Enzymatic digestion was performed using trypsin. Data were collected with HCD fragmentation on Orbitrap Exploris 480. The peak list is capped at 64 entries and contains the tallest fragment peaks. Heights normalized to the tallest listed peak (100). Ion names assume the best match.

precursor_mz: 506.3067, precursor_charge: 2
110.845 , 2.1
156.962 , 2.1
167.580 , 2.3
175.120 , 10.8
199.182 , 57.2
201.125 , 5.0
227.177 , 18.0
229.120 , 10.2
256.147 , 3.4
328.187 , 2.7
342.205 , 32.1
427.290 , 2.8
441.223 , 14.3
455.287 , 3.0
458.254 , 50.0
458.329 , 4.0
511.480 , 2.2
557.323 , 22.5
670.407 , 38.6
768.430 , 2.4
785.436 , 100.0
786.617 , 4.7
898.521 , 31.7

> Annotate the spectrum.
175.120 y1 | 458.254 y3 | 557.323 y4 | 670.407 y5 | 785.436 y6 | 898.521 y7 | 227.177 b2 | 342.205 b3 | 455.287 b4 | 441.223 y3-NH3 | 199.182 a2 | 201.125 internal LD-CO | 229.120 internal LD | 328.187 internal DLV

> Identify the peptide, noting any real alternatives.
- ILDLVPWR | 99%

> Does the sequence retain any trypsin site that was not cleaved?
Missed cleavages: none.

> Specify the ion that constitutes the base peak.
Assignment for m/z 785.436: y6, i.e. the last 6 residues (DLVPWR), charge 1+.

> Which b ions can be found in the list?
b2, b3 and b4.

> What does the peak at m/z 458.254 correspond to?
That's y3 at m/z 458.254, in other words the last 3 residues (PWR), charge 1+.